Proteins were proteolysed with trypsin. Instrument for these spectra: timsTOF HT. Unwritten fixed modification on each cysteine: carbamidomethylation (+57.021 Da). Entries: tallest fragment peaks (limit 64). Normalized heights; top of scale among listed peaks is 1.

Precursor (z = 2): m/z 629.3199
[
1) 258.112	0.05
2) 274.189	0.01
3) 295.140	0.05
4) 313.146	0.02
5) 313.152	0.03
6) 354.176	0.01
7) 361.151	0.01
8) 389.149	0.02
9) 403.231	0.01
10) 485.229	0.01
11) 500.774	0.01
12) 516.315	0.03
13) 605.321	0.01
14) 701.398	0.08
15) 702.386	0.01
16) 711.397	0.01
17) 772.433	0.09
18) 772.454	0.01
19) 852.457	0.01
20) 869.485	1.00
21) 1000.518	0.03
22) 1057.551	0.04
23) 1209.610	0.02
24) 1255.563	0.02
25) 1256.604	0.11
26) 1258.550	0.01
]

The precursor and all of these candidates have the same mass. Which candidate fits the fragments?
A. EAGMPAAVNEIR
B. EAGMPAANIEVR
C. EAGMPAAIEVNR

EAGMPAANIEVR, labeled B.

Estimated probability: 99%
Assigned peaks: 274.19 -> y2 | 403.23 -> y3 | 516.32 -> y4 | 701.40 -> y6 | 772.43 -> y7 | 869.49 -> y8 | 1000.52 -> y9 | 500.77 -> y9(2+) | 1057.55 -> y10 | 258.11 -> b3 | 389.15 -> b4 | 852.46 -> y8-NH3 | 354.18 -> int PAAN